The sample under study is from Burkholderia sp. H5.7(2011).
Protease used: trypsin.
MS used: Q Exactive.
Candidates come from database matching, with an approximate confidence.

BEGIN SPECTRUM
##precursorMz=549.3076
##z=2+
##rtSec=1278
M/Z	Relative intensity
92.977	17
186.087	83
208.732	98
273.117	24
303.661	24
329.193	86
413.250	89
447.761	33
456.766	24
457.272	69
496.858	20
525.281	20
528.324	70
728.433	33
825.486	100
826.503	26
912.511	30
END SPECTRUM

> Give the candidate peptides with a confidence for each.
ANSPSLAKPGR 99%

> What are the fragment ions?
b2 = 186.087 | b3 = 273.117 | y3 = 329.193 | y8^2 = 413.250 | y9-H2O^2 = 447.761 | y9^2 = 456.766 | y5 = 528.324 | y7 = 728.433 | y8 = 825.486 | y9 = 912.511

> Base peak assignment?
The ion y8 accounts for m/z 825.486: the last 8 residues (PSLAKPGR), charge 1+.

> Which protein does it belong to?
Protein translocase subunit SecY (secY, A0A081V0W6, Burkholderia cepacia), residues 2 to 12; it is shared, with other genes numbering 1.

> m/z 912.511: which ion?
The signal at m/z 912.511 corresponds to y9, namely the last 9 residues (SPSLAKPGR), charge 1+.